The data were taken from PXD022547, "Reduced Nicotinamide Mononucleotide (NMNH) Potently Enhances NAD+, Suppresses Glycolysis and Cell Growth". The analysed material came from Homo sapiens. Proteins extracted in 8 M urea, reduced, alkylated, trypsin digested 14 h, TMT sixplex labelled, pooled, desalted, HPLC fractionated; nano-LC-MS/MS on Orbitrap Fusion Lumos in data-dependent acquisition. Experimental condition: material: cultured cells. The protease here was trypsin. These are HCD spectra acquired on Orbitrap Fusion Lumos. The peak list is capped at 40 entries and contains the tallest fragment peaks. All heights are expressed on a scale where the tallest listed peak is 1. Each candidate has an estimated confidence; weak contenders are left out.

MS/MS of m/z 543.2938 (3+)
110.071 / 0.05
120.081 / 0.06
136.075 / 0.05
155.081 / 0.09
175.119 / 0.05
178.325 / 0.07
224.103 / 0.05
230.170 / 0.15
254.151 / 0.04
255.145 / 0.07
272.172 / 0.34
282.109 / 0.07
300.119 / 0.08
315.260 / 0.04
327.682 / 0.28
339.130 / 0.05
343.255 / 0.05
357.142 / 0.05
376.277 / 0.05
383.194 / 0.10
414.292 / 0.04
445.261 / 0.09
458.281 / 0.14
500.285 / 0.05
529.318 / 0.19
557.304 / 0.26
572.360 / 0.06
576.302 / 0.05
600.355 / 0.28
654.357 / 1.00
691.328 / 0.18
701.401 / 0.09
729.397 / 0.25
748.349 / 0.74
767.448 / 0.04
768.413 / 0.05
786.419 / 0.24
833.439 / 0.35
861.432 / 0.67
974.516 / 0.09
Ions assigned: 654.357 y6, 748.349 b5, 861.432 b6, 833.439 a6, 272.172 y2, 327.682 y6(2+), 557.304 y5, 691.328 b4, 230.170 intact tag, 383.194 internal PGVE, 445.261 b2, 974.516 b7, 155.081 internal PG, 255.145 y2-NH3, 175.119 y1, 500.285 y4, 576.302 b3, 254.151 internal PGV, 767.448 y7
Sequence: [+229.1629]-SQMDGLIPGVEPR - very strong, 99%
Molecular formula: C67[13C]4H119N18[15N]O22S
Calculated monoisotopic mass: 1626.8602 Da
Bonds covered: 10 of 12
Protein match: Nucleolar protein 58 (NOP58, Q9Y2X3)
Position in protein: 121-133
Order taken from the database: S1-Q2, V10-E11